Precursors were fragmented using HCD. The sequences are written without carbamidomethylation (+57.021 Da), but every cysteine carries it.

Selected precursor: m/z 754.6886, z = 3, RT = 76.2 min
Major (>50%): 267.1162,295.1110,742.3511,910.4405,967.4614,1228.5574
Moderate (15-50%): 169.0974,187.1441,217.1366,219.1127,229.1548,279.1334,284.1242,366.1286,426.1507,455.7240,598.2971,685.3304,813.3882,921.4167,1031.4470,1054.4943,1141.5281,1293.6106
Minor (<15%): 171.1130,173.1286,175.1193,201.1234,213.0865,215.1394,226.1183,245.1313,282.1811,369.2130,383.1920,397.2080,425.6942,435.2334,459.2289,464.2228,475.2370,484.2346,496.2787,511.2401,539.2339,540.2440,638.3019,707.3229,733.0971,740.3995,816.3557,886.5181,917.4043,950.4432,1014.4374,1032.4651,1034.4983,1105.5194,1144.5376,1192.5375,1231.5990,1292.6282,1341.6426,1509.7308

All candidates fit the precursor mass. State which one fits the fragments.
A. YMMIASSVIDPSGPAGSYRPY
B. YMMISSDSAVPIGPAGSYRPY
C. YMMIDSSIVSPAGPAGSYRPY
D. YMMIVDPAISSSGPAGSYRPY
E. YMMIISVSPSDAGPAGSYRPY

YMMIVDPAISSSGPAGSYRPY, candidate D. b and y ions matched: 14 for A, 13 for B, 13 for C, 21 for D and 13 for E.

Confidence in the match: confident
Fragment matches: [(910.44, "y8"), (742.35, "y6"), (295.11, "b2"), (1228.56, "y12"), (967.46, "y9"), (267.12, "a2"), (921.42, "b8"), (1054.49, "y10"), (813.39, "y7"), (426.15, "b3"), (455.72, "y8 2+"), (1141.53, "y11"), (279.13, "y2"), (685.33, "y5"), (284.12, "internal DPA"), (169.10, "internal PA"), (598.30, "y4"), (217.14, "internal MI-CO"), (539.23, "b4"), (245.13, "internal MI"), (201.12, "internal IS"), (484.23, "y9 2+"), (1341.64, "y13"), (282.18, "internal PAI"), (173.13, "internal IS-CO"), (397.21, "internal DPAI"), (1034.50, "b9"), (459.23, "internal MIVD"), (638.30, "b5"), (369.21, "internal PAIS"), (511.24, "a4"), (226.12, "internal GPA"), (435.23, "y3"), (950.44, "y9-NH3"), (1509.73, "y15"), (213.09, "internal DP"), (383.19, "internal VDPA"), (464.22, "internal GSYR"), (475.24, "internal MMIV")]